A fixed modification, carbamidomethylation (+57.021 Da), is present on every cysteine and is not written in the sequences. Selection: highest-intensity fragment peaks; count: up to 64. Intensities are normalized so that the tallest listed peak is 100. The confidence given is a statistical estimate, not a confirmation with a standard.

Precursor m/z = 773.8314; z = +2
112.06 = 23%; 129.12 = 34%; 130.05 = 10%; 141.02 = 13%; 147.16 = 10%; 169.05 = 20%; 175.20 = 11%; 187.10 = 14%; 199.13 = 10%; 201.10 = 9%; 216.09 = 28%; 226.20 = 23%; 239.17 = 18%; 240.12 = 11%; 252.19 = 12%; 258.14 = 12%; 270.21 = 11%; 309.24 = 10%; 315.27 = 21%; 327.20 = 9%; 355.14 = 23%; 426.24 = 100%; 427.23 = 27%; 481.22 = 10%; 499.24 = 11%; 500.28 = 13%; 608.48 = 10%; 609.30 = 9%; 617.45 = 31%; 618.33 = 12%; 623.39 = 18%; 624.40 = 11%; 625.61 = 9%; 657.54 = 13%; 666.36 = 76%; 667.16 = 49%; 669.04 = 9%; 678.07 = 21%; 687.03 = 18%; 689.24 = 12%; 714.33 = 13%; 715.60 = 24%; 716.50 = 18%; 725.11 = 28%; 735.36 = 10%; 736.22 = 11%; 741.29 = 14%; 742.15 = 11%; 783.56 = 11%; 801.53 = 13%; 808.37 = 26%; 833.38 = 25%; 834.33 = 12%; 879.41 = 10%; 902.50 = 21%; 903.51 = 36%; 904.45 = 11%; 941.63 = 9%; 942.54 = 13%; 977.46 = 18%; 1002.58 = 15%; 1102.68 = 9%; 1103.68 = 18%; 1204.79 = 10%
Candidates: {"SQPGAEGSPET(ph)PPGR": "95%"}
Modifications: phosphorylation on T11 | Calculated monoisotopic mass: 1545.6461 Da | Bond coverage: 6 of 14 | Precursor neutral mass: 1545.648 Da
Assigned peaks: {"175.20": "y1", "199.13": "b2-NH3", "216.09": "b2", "426.24": "y4", "427.23": "y4 iso1", "617.45": "y13-H3PO4++", "666.36": "y13++", "714.33": "b8", "725.11": "precursor-H3PO4++", "735.36": "y7-H3PO4", "736.22": "y6", "833.38": "y7", "834.33": "y7 iso1", "879.41": "y9-H3PO4", "977.46": "y9"}

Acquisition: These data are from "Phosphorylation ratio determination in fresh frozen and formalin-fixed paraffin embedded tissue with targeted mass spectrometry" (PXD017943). Taxonomy: Homo sapiens. Sample conditions: material: fresh frozen brain tissue; clinical group: normal brain. For these measurements the instrument was Orbitrap Fusion Lumos. Fragment masses are of low resolution, good to about 0.5 m/z.